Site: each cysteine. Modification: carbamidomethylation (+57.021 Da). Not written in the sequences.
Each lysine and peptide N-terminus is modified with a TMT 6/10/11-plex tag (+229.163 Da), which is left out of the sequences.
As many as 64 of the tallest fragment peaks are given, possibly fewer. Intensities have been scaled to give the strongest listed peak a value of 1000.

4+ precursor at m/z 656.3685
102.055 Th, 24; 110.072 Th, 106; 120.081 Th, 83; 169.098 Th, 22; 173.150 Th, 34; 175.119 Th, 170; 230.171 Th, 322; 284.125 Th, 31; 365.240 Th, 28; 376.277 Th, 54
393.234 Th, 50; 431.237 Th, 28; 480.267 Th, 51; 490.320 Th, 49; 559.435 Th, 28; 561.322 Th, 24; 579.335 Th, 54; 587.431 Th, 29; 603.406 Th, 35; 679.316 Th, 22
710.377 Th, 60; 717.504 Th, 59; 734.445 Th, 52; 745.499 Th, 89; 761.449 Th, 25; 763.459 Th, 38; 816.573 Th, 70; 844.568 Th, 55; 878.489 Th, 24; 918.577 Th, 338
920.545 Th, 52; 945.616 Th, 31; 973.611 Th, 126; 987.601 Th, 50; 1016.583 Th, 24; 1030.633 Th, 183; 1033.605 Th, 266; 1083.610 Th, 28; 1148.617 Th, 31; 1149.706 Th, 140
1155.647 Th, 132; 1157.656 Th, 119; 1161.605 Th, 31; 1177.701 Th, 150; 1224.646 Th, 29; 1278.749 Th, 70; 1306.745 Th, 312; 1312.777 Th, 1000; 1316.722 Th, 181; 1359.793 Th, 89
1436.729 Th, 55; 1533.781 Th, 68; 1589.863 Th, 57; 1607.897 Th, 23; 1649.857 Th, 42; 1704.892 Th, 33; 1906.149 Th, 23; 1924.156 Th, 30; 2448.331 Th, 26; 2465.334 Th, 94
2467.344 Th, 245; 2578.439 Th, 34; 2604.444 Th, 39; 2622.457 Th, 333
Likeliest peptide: KGTVEGFEPADN[+0.9840]KCLLR
Certainty: 99%
Alternatives: -
Modifications: deamidation on N12; Calculated mass: 2621.4456 Da; Precursor mass error: -0.3 ppm; Explained intensity: 53%; Neutral mass: 2621.445 Da
Fragment matches: 175.119 y1 | 561.322 y4 | 918.577 y5 | 1033.605 y6 | 1316.722 y9 | 1649.857 y12 | 587.431 b1 | 745.499 b3 | 844.568 b4 | 973.611 b5 | 1030.633 b6 | 1177.701 b7 | 1306.745 b8 | 1589.863 b11 | 1704.892 b12 | 2448.331 b16 | 1016.583 y6-NH3 | 559.435 a1 | 717.504 a3 | 816.573 a4 | 945.616 a5 | 1149.706 a7 | 1278.749 a8 | 2622.457 parent | 284.125 int. PAD | 102.055 Imm-E | 120.081 Imm-F | 230.171 cleaved tag

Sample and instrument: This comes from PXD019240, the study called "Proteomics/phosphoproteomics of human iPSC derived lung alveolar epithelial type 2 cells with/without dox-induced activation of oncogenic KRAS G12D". Species: Homo sapiens. The digestion used trypsin. Instrument for these spectra: Q Exactive HF-X. Fragment m/z values are singly charged equivalents where a charge could be assigned, and as recorded otherwise.